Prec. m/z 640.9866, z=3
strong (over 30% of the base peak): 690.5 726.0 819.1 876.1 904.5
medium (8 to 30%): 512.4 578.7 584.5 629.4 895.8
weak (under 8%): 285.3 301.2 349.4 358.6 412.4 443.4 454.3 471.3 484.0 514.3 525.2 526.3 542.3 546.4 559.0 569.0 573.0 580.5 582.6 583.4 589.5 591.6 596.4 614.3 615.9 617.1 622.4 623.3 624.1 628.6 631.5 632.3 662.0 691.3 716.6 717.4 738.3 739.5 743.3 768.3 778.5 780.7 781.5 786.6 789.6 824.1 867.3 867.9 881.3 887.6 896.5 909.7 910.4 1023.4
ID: LGNWAGWIGPNKYDAMK
Match confidence: 99%
Competing matches: none
PTMs: none
Formula: C89H129N23O23S
Calculated monoisotopic mass: 1919.9352 Da
Precursor mass error: +1.4 ppm
Backbone bonds with an ion: 9 of 16
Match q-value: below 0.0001
From protein: Glucosidase 2 subunit beta (BEMITA_LOCUS9244, A0A9P0AF82)
Residues: 449-465
Protein's organism: Bemisia tabaci
Observed mass: 1919.938 Da
Assigned peaks: 471.3 [b4], 484.0 [y8^2+], 512.4 [y9^2+], 525.2 [b5-17], 526.3 [b5-17 iso1], 542.3 [b5], 569.0 [y10^2+], 578.7 [y15-18^3+ or y15-17^3+], 662.0 [y11^2+], 690.5 [y12^2+], 726.0 [y13^2+], 819.1 [y14^2+], 876.1 [y15^2+], 895.8 [y16-18^2+ or y16-17^2+], 904.5 [y16^2+]

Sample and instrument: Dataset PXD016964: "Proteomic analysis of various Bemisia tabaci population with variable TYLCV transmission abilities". The specimen is from Bemisia tabaci. Sample conditions: material: whole adult insects; medium: cotton seedlings. enzyme=trypsin. Spectra were acquired on LTQ Orbitrap Velos. Low-resolution MS/MS; allow 0.5 m/z on fragment masses.